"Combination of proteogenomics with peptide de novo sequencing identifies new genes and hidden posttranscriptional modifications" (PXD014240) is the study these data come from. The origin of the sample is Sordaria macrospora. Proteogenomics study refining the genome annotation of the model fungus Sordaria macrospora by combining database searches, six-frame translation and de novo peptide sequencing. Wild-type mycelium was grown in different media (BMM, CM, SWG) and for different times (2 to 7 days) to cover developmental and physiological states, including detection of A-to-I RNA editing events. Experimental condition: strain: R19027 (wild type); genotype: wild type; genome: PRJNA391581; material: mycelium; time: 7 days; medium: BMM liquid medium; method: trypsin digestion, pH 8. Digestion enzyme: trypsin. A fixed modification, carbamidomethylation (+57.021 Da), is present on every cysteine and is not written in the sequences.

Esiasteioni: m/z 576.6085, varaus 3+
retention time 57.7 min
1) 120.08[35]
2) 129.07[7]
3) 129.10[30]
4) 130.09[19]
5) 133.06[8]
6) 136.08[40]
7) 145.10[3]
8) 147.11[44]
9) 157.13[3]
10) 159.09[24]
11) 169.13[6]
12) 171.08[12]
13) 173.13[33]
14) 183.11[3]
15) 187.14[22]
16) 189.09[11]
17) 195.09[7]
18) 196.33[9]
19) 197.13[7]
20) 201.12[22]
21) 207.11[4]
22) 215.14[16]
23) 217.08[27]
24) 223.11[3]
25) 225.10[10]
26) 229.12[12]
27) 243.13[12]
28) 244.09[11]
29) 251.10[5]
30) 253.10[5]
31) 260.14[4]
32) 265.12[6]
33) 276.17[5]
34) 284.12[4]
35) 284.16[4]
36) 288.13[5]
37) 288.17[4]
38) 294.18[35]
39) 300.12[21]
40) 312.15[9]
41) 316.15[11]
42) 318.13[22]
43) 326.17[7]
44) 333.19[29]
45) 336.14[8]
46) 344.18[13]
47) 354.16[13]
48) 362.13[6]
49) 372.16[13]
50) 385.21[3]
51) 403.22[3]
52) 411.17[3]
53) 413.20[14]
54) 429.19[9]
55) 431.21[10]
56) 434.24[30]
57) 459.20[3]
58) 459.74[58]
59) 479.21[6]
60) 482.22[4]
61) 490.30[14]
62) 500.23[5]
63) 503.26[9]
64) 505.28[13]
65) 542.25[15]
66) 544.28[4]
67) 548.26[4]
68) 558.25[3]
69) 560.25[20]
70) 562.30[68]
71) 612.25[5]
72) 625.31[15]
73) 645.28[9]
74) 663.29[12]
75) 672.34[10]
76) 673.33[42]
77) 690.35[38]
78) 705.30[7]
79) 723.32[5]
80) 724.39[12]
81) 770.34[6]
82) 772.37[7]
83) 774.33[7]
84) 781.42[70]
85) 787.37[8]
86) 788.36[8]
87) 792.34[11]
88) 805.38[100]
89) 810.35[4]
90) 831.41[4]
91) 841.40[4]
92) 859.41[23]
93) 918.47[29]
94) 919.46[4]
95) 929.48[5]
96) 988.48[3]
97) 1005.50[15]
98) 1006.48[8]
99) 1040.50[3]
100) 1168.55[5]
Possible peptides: {"TDTLEYSLDQGATWK": 0.99}
Modifications: none
Elemental formula: C76H114N18O28
Calculated mass: 1726.8050 Da
Precursor error: -0.8 ppm
Intensity explained: 63%
Cleavages seen: 13 of 14
Protein match: Vacuolar protein sorting/targeting protein 10 (SMACR_04327, A0A8S9A505)
Species: Sordaria macrospora
Order taken from the database: T1-D2
Peak identities:
147.11 y1
333.19 y2
434.24 y3
505.28 y4
562.30 y5
690.35 y6
805.38 y7
918.47 y8
1005.50 y9
503.26 y9++
1168.55 y10
217.08 b2
318.13 b3
431.21 b4
560.25 b5
723.32 b6
810.35 b7
129.10 y1-H2O
130.09 y1-NH3
672.34 y6-H2O
673.33 y6-NH3
787.37 y7-H2O
788.36 y7-NH3
988.48 y9-NH3
300.12 b3-H2O
413.20 b4-H2O
542.25 b5-H2O
705.30 b6-H2O
792.34 b7-H2O
189.09 a2
129.07 internal GA
173.13 internal SL-CO
183.11 internal SL-H2O
187.14 internal TL-CO
197.13 internal TL-H2O
201.12 internal SL
215.14 internal TL
223.11 internal YS-CO
229.12 internal LD
243.13 internal LE
244.09 internal DQ
251.10 internal YS
260.14 internal TW-CO
288.13 internal TW
326.17 internal TLE-H2O
344.18 internal TLE
459.20 internal DTLE
136.08 imm Y
159.09 imm W